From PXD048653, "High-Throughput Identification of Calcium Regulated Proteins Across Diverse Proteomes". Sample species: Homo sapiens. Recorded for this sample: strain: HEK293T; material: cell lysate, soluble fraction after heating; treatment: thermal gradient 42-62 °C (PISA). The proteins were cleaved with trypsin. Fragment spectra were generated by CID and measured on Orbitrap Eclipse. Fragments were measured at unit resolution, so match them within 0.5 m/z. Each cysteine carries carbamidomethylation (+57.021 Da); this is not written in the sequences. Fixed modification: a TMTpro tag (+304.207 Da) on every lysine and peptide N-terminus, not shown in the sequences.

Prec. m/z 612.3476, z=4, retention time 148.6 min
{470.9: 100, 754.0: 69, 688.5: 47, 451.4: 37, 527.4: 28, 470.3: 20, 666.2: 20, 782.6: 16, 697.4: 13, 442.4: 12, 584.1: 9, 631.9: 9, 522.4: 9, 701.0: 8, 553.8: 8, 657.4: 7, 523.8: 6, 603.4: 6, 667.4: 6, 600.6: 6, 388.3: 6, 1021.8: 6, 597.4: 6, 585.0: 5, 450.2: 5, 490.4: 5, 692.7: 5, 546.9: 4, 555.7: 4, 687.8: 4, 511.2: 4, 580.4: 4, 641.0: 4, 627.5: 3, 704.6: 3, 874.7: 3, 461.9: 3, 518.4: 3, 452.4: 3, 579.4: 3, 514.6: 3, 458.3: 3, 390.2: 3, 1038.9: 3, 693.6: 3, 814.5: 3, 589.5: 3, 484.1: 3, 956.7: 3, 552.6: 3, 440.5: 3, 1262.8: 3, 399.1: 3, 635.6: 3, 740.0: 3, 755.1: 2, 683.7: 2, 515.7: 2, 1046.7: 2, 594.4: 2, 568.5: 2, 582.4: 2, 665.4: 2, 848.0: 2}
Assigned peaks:
ion	m/z
y3²⁺	470.9
b10²⁺	754.0
b9-H2O²⁺	688.5
y1	451.4
y4²⁺	527.4
b11²⁺	782.6
b9²⁺	697.4
y2²⁺	442.4
y5²⁺	584.1
b8-H2O²⁺	631.9
y7²⁺	701.0
y6²⁺	627.5
y10²⁺	874.7
y1 M+1	452.4
b4	814.5
Match: CYADTMFSLLGKK
Confidence in the match: 99%
Could also be: none
Modifications: only the fixed ones | Molecular formula: C92[13C]21H183N19[15N]6O29S2 | Monoisotopic mass: 2445.3582 Da | Mass error: +1.3 ppm | Intensity explained: 62% | Cleavages seen: 9 of 12 | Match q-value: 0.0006 | From protein: Thiopurine S-methyltransferase (TPMT, P51580)